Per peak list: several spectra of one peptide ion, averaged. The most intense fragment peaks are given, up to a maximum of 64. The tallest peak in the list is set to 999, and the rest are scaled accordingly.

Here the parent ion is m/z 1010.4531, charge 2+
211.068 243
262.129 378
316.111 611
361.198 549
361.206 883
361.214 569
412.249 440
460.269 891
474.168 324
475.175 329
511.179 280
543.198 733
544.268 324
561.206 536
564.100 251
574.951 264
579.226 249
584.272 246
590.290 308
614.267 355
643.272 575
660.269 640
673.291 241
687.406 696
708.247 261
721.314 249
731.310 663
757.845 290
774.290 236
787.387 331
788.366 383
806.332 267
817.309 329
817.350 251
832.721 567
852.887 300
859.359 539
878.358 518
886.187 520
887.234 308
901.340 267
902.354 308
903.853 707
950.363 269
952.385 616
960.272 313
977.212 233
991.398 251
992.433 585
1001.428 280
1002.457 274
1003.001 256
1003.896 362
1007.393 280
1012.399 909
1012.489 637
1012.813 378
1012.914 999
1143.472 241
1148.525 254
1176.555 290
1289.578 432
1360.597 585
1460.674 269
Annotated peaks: [(262.129, "y2"), (316.111, "b3"), (361.206, "y3"), (460.269, "y4"), (474.168, "b5"), (543.198, "b6-H2O"), (561.206, "b6"), (660.269, "b7"), (687.406, "y6"), (721.314, "y13-H2O(2+)"), (731.310, "b8"), (817.350, "y15(2+)"), (852.887, "y16(2+)"), (859.359, "b9"), (1001.428, "precursor-H2O(2+)"), (1143.472, "y10-H2O"), (1289.578, "y11"), (1360.597, "y12")]
Ranked matches: {"DAEASSVAQDDDEVQVVDK": "99%"}
Mods: none | Molecular formula: C81H130N22O38 | Monoisotopic mass: 2018.8916 Da | Intensity explained: 34% | Bond coverage: 11 of 18

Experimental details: The sample material stems from Zea mays. Acquired with CID fragmentation.